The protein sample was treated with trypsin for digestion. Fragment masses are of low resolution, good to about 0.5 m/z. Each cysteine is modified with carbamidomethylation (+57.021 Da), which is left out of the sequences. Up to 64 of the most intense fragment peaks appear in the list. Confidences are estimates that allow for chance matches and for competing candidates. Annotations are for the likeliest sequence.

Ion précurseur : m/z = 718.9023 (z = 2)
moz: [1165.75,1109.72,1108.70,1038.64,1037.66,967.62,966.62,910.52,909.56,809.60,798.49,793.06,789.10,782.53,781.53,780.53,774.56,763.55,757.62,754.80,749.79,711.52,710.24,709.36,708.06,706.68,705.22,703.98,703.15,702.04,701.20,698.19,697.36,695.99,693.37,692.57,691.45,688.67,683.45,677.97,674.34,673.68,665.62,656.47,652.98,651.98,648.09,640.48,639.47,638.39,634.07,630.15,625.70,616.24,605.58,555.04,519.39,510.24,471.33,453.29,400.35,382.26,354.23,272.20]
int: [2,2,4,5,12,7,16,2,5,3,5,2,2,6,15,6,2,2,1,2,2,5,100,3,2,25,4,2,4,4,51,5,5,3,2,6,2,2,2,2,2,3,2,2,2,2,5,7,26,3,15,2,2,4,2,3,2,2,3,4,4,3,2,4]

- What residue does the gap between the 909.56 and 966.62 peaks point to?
  Delta = 57.06; match: glycine (G) (residue mass 57.02).

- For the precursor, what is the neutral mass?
  A neutral mass of 1435.790 Da follows from (m/z − 1.00728) × 2.

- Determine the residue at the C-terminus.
  That is arginine (R).

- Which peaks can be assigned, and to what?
  272.20 is y2 +PR, 639.47 is y6, 781.53 is y8 +AA, 909.56 is y9 +Q, 966.62 is y10 +G, 519.39 is y11^2 +A, 1108.70 is y12 +A, 555.04 is y12^2, 605.58 is y13^2 +T, 634.07 is y14^2 +G, 683.45 is y15^2 +V, 656.47 is b8, 798.49 is b10 +AA, 1165.75 is b14, 692.57 is y7-H2O, 638.39 is b8-H2O, 709.36 is b9-H2O, 780.53 is b10-H2O, 1037.66 is y11 or b13, 710.24 is prec-H2O^2, 640.48 is y6+i, 693.37 is y7-H2O+i, 782.53 is y8+i, 910.52 is y9+i, 967.62 is y10+i, 1109.72 is y12+i

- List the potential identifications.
  AVGTAAGQAAPAAKPR
Confidence: 0.90